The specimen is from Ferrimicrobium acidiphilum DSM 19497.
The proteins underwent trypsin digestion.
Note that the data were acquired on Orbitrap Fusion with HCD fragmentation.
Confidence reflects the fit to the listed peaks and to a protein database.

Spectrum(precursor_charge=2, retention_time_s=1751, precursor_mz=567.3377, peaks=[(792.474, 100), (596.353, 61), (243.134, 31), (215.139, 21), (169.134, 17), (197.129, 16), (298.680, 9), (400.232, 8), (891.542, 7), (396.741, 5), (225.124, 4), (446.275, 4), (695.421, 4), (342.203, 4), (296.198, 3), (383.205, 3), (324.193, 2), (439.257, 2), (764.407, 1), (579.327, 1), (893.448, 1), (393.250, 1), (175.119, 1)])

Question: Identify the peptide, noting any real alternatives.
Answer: EIVPVPVPQR (confident)

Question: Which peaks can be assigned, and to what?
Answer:
- 792.474: y7
- 596.353: y5
- 243.134: b2
- 215.139: a2
- 169.134: int VP-CO
- 197.129: int VP
- 298.680: y5++
- 400.232: y3
- 891.542: y8
- 396.741: y7++
- 225.124: b2-H2O
- 446.275: y8++
- 695.421: y6
- 342.203: b3
- 296.198: int VPV
- 383.205: y3-NH3
- 324.193: b3-H2O
- 439.257: b4
- 579.327: y5-NH3
- 393.250: int VPVP
- 175.119: y1

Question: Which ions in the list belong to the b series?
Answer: b2, b3 and b4.

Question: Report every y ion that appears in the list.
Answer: y1, y3, y5, y6, y7 and y8.